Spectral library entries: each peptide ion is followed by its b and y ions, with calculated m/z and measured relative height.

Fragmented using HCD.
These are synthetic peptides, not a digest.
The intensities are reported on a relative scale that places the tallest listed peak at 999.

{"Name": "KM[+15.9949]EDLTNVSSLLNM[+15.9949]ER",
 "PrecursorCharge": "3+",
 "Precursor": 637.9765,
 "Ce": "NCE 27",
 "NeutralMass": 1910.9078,
 "x": [175.12, 276.14, 283.12, 304.16, 317.15, 339.67, 367.67, 396.21, 405.18, 424.69, 439.72, 451.20, 474.23, 483.24, 517.74, 520.21, 532.77, 561.26, 565.24, 617.80, 633.29, 674.34, 678.32, 734.34, 791.41, 804.88, 848.38, 878.44, 947.45, 965.47, 1034.48, 1064.54, 1121.51, 1178.58, 1234.60],
 "RelativeIntensity": [68, 11, 11, 93, 13, 89, 48, 83, 10, 135, 52, 94, 445, 64, 145, 56, 14, 19, 815, 27, 217, 9, 999, 175, 293, 17, 971, 568, 234, 758, 48, 47, 126, 49, 66],
 "annotation": ["y1", "b2", "y4²⁺", "y2", "b5²⁺", "y5²⁺", "b6²⁺", "y6²⁺", "b3", "b7²⁺", "y7²⁺", "y3", "b8²⁺", "y8²⁺", "b9²⁺", "b4", "y9²⁺", "b10²⁺", "y4", "b11²⁺", "b5", "b12²⁺", "y5", "b6", "y6", "b14²⁺", "b7", "y7", "b8", "y8", "b9", "y9", "b10", "y10", "b11"]}

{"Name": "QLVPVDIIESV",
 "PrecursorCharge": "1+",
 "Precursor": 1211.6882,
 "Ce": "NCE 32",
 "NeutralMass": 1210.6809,
 "x": [118.09, 205.12, 242.15, 334.16, 341.22, 438.27, 447.24, 537.34, 652.37, 765.45, 871.48, 878.53, 970.55],
 "RelativeIntensity": [16, 48, 910, 50, 999, 126, 34, 55, 145, 197, 293, 66, 57],
 "annotation": ["y1", "y2", "b2", "y3", "b3", "b4", "y4", "b5", "b6", "b7", "y8", "b8", "y9"]}

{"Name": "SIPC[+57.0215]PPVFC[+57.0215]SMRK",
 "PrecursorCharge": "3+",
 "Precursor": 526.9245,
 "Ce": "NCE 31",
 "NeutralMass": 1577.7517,
 "x": [147.11, 201.12, 303.21, 341.16, 414.70, 434.25, 512.76, 521.29, 561.28, 641.30, 681.32, 689.83, 746.37, 828.39, 927.45, 1024.51, 1121.56],
 "RelativeIntensity": [55, 131, 6, 20, 34, 8, 105, 82, 999, 92, 71, 120, 8, 66, 8, 60, 171],
 "annotation": ["y1", "b2", "y2", "y5²⁺", "y6²⁺", "y3", "y8²⁺", "y4", "y9²⁺", "y10²⁺", "y5", "y11²⁺", "y12²⁺", "y6", "y7", "y8", "y9"]}

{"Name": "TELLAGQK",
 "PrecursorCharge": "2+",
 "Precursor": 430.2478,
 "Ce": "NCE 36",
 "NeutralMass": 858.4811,
 "x": [147.11, 231.10, 275.17, 332.19, 403.23, 516.31, 629.40],
 "RelativeIntensity": [653, 999, 142, 398, 631, 456, 256],
 "annotation": ["y1", "b2", "y2", "y3", "y4", "y5", "y6"]}

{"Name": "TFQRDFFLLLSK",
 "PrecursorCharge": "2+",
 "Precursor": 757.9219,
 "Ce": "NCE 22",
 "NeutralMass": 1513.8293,
 "x": [147.11, 234.14, 249.12, 347.23, 460.31, 528.27, 573.40, 584.81, 641.35, 648.31, 684.87, 795.38, 867.53, 942.45, 1055.53, 1168.61, 1281.70, 1368.73],
 "RelativeIntensity": [287, 999, 36, 619, 290, 310, 126, 599, 321, 162, 206, 124, 199, 120, 396, 686, 712, 262],
 "annotation": ["y1", "y2", "b2", "y3", "y4", "b8²⁺", "y5", "b9²⁺", "b10²⁺", "b5", "b11²⁺", "b6", "y7", "b7", "b8", "b9", "b10", "b11"]}

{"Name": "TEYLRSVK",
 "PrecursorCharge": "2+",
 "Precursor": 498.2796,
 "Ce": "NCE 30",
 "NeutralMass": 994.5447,
 "x": [147.11, 231.10, 246.18, 332.18, 333.21, 375.69, 383.23, 394.16, 425.23, 447.76, 602.40, 663.35, 750.38, 765.46, 849.45, 894.50],
 "RelativeIntensity": [215, 500, 20, 6, 31, 21, 279, 55, 8, 134, 216, 34, 102, 999, 193, 121],
 "annotation": ["y1", "b2", "y2", "b5²⁺", "y3", "b6²⁺", "y6²⁺", "b3", "b7²⁺", "y7²⁺", "y5", "b5", "b6", "y6", "b7", "y7"]}

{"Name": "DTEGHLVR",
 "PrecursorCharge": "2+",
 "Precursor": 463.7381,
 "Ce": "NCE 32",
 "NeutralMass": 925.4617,
 "x": [175.12, 217.08, 262.67, 274.19, 291.18, 355.70, 387.27, 406.22, 524.33, 540.20, 581.35, 653.29, 710.39, 752.36, 811.44],
 "RelativeIntensity": [352, 242, 262, 277, 268, 196, 413, 362, 325, 87, 999, 52, 697, 42, 89],
 "annotation": ["y1", "b2", "y4²⁺", "y2", "y5²⁺", "y6²⁺", "y3", "y7²⁺", "y4", "b5", "y5", "b6", "y6", "b7", "y7"]}

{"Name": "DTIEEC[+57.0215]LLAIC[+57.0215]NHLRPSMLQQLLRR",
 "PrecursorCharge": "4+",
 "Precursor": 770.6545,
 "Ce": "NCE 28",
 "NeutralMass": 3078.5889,
 "x": [175.12, 217.08, 330.17, 459.21, 588.25, 641.35, 679.04, 702.72, 740.42, 778.11, 831.46, 874.47, 917.48, 955.18],
 "RelativeIntensity": [59, 183, 111, 145, 57, 143, 240, 630, 623, 422, 829, 709, 999, 167],
 "annotation": ["y1", "b2", "b3", "b4", "b5", "y15³⁺", "y16³⁺", "y17³⁺", "y18³⁺", "y19³⁺", "y20³⁺", "y21³⁺", "y22³⁺", "y23³⁺"]}

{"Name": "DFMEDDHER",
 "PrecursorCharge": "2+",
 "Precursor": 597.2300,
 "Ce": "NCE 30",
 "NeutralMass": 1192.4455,
 "x": [175.12, 263.10, 278.63, 304.16, 336.14, 394.14, 400.66, 441.22, 466.18, 523.19, 539.72, 556.25, 638.21, 671.27, 753.24, 800.32, 890.30, 931.36, 1019.34],
 "RelativeIntensity": [129, 735, 10, 95, 32, 93, 97, 355, 687, 24, 199, 247, 11, 554, 4, 999, 19, 923, 18],
 "annotation": ["y1", "b2", "y4²⁺", "y2", "y5²⁺", "b3", "y6²⁺", "y3", "y7²⁺", "b4", "y8²⁺", "y4", "b5", "y5", "b6", "y6", "b7", "y7", "b8"]}

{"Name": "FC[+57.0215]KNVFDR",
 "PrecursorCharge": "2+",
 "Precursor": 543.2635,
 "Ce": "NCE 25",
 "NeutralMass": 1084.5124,
 "x": [175.12, 290.15, 308.11, 389.71, 436.20, 437.21, 469.73, 536.28, 550.24, 649.31, 650.33, 778.42, 796.38, 911.41, 938.45],
 "RelativeIntensity": [249, 47, 572, 250, 67, 230, 715, 188, 81, 102, 776, 999, 27, 163, 68],
 "annotation": ["y1", "y2", "b2", "y6²⁺", "b3", "y3", "y7²⁺", "y4", "b4", "b5", "y5", "y6", "b6", "b7", "y7"]}

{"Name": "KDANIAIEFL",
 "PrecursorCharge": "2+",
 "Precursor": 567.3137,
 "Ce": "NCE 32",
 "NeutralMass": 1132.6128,
 "x": [132.10, 244.13, 271.65, 279.17, 307.17, 315.17, 363.71, 408.21, 428.23, 429.21, 521.30, 542.29, 592.33, 613.33, 726.41, 855.46, 1002.53],
 "RelativeIntensity": [607, 50, 10, 998, 160, 49, 54, 49, 35, 67, 8, 384, 9, 709, 584, 999, 185],
 "annotation": ["y1", "b2", "b5²⁺", "y2", "b6²⁺", "b3", "b7²⁺", "y3", "b8²⁺", "b4", "y4", "b5", "y5", "b6", "b7", "b8", "b9"]}

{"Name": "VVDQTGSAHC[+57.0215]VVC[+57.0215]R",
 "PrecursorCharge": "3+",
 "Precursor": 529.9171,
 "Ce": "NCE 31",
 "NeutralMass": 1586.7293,
 "x": [175.12, 199.14, 335.15, 415.69, 434.22, 451.21, 523.24, 573.76, 637.79, 693.32, 695.30, 744.84, 830.38, 901.41, 1045.47],
 "RelativeIntensity": [143, 192, 52, 79, 72, 50, 188, 276, 165, 144, 999, 238, 93, 95, 63],
 "annotation": ["y1", "b2", "y2", "y6²⁺", "y3", "y7²⁺", "y9²⁺", "y10²⁺", "y11²⁺", "y5", "y12²⁺", "y13²⁺", "y6", "y7", "y9"]}

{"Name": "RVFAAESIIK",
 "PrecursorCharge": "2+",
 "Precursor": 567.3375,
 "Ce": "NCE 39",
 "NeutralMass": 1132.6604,
 "x": [147.11, 260.20, 273.16, 337.68, 381.20, 474.28, 545.32, 674.36, 761.39, 874.48, 987.56],
 "RelativeIntensity": [651, 291, 27, 39, 28, 119, 202, 499, 999, 506, 118],
 "annotation": ["y1", "y2", "b5²⁺", "b6²⁺", "b7²⁺", "b4", "b5", "b6", "b7", "b8", "b9"]}